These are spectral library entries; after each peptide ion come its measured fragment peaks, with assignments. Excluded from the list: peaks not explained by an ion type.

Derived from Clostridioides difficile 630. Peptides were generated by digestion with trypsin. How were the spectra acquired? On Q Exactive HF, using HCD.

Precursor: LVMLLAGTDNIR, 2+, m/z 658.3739
104.053 92 Imm-M
175.119 98 y1
185.128 22 internal LA
185.165 468 a2
199.181 47 internal LL-28
213.160 648 b2
217.137 238 internal ML-28
227.174 55 internal LL
231.116 63 internal VM
245.133 190 internal ML
344.201 420 b3
358.216 143 internal MLL
385.222 24 y3-17
402.248 234 y3
457.284 78 b4
517.272 48 y4
618.322 93 y5
675.343 664 y6
728.370 23 y7-18
746.380 999 y7
842.435 28 y8-17
859.463 759 y8
972.546 325 y9
1103.588 375 y10
Confidence: very high

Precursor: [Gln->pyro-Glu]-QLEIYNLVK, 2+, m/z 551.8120
102.055 351 Imm-E
129.102 124 y1-18
130.087 169 y1-17
136.076 230 Imm-Y
147.113 316 y1
197.129 949 a2
225.123 339 b2
228.136 83 internal NL
246.181 252 y2
278.114 476 internal YN
326.171 99 a3
327.204 79 internal NLV
354.166 318 b3
359.265 155 y3
391.198 539 internal IYN
439.254 87 a4
467.251 100 b4
473.309 277 y4
490.266 84 internal YNLV
636.372 999 y5
749.455 253 y6
860.486 75 y7-18
878.496 87 y7
Confidence: very high

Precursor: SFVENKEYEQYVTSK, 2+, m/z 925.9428
120.081 157 Imm-F
129.103 563 y1-18
130.086 199 y1-17
136.076 415 Imm-Y
147.113 416 y1
207.113 999 a2
229.118 147 internal VE
234.145 526 y2
235.107 995 b2
334.176 190 b3
335.193 808 y3
434.263 161 y4
597.324 141 y5
834.392 130 b7
854.423 132 y7
1017.494 481 y8
1146.529 401 y9
1274.620 160 y10
1517.718 127 y12
Confidence: very high

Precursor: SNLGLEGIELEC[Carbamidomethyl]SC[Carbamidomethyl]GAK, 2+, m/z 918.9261
129.103 265 y1-18
143.118 99 internal LG-28
147.113 113 y1
171.114 115 internal LG
202.083 817 b2
215.139 124 internal LE-28
228.135 85 internal NL
243.135 124 internal LE
275.170 113 y3
354.177 131 b4-18
355.162 309 b4-17
372.189 154 b4
435.202 98 y4
522.233 157 y5
597.278 84 b6-17
682.264 354 y6
767.393 115 b8-17
811.308 287 y7
924.392 467 y8
1035.418 84 y9-18
1053.432 797 y9
1166.524 112 y10
1223.531 999 y11
1352.583 500 y12
1522.680 254 y14
Confidence: very high

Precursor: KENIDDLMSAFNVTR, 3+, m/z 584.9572
102.056 89 Imm-E
104.053 339 Imm-M
120.081 485 Imm-F
175.119 262 y1
201.123 142 internal VT
259.141 90 y2-17
262.118 112 internal FN
276.168 161 y2
375.238 170 y3
485.273 97 b4
489.279 480 y4
600.303 100 b5
636.348 714 y5
707.384 430 y6
715.325 520 b6
794.417 999 y7
828.411 458 b7
925.453 197 y8
Confidence: very high

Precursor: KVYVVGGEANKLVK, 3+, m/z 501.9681
102.055 89 Imm-E
129.103 999 y1-18
130.087 249 y1-17
136.076 322 Imm-Y
147.113 294 y1
187.071 54 internal GE
210.160 32 b2-18
211.143 32 b2-17
235.144 389 internal VY-28
246.181 73 y2
263.139 342 internal VY
359.267 52 y3
362.207 117 internal VYV
391.234 30 b3
458.266 107 y9^2+
462.308 34 a4
473.279 64 b4-17
487.360 34 y4
490.304 213 b4
507.801 94 y10^2+
589.376 52 b5
601.406 64 y5
638.869 80 y12^2+
672.443 138 y6
858.506 83 y8
915.529 392 y9
1014.598 217 y10
1113.654 32 y11
Confidence: very high